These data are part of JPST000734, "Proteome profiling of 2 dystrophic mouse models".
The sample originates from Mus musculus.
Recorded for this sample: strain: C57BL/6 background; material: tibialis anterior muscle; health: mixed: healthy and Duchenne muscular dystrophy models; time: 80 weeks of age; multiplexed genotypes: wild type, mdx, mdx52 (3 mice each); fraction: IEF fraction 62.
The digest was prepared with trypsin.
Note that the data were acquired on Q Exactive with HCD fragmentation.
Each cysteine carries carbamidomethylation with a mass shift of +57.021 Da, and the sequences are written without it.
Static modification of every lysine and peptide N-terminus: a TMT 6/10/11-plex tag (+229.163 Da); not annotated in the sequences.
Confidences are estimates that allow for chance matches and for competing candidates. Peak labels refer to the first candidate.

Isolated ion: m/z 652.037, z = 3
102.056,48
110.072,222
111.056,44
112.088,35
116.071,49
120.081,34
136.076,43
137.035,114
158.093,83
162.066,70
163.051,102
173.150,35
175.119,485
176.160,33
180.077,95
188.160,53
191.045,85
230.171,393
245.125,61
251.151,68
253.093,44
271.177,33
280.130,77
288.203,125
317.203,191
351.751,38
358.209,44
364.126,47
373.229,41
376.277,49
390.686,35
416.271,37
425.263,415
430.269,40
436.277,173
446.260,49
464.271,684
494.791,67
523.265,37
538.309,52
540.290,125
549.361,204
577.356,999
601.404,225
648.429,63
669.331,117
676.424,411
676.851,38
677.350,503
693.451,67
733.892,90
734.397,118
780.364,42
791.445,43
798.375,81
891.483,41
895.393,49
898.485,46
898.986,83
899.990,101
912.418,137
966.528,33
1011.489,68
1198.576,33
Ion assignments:
102.056 imm E
112.088 imm R-NH3
136.076 imm Y
158.093 y1-NH3
175.119 y1
230.171 whole tag
245.125 y2-NH3
358.209 y3-NH3
373.229 b1
430.269 b3(2+)
494.791 b4(2+)
538.309 b5(2+)
601.404 y5
677.350 b7(2+)
733.892 b8(2+)
734.397 b8(2+) iso1
791.445 y11(2+)
966.528 y8
Top hit: E(me)KEESYDLILSR
Confidence: 85%
Next best: none in contention
Modifications: methylation on E1; Calculated monoisotopic mass: 1953.0825 Da; Matched intensity: 30%; Bonds covered: 7 of 11; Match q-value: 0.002; Species: Mus musculus; Stretches of unproven order: K2-E3, Y6-D7, I9-S11